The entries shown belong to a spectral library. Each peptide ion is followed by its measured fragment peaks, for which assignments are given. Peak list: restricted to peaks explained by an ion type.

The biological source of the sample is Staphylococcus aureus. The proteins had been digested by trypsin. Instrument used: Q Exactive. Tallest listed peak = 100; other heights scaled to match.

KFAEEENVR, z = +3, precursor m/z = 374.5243
<peaks>
175.119/16 <y1>,
258.160/7 <b2-H2O>,
274.187/29 <y2>,
329.197/13 <b3-H2O>,
347.207/25 <b3>,
371.203/13 <y3-NH3>,
388.230/100 <y3>,
448.254/17 <a4>,
458.240/33 <b4-H2O>,
476.249/31 <b4>,
499.261/32 <y4-H2O>,
517.273/56 <y4>,
587.281/11 <b5-H2O>,
605.294/21 <b5>,
628.303/11 <y5-H2O>,
646.313/14 <y5>
</peaks>
P(correct): 0.99

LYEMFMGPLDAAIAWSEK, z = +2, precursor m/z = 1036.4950
<peaks>
249.159/16 <a2>,
261.090/11 <internal EM>,
277.154/19 <b2>,
279.116/9 <internal MF>,
363.187/16 <y3>,
390.147/11 <internal EMF-H2O>,
406.197/33 <b3>,
408.160/10 <internal EMF>,
424.154/11 <internal YEM>,
537.236/8 <b4>,
549.267/14 <y4>,
620.301/32 <y5>,
684.308/11 <b5>,
733.385/11 <y6>,
804.427/9 <y7>,
875.461/17 <y8>,
1200.626/56 <y11>,
1239.628/8 <y12-H2O>,
1257.645/100 <y12>,
1388.687/49 <y13>,
1535.750/21 <y14>
</peaks>
P(correct): 0.99

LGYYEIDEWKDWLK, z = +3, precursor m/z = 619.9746
<peaks>
136.075/100 <imm(Y)>,
147.112/15 <y1>,
260.197/21 <y2>,
293.112/28 <internal YE>,
446.272/22 <y3>,
560.275/39 <y8^2>,
672.332/61 <y10-H2O^2>,
681.336/49 <y10^2>,
844.405/37 <y12^2>,
875.471/46 <y6>,
1004.518/40 <y7>,
1119.545/96 <y8>,
1232.630/25 <y9>,
1361.676/28 <y10>,
1524.732/93 <y11>,
1744.813/55 <y13>
</peaks>
P(correct): 0.99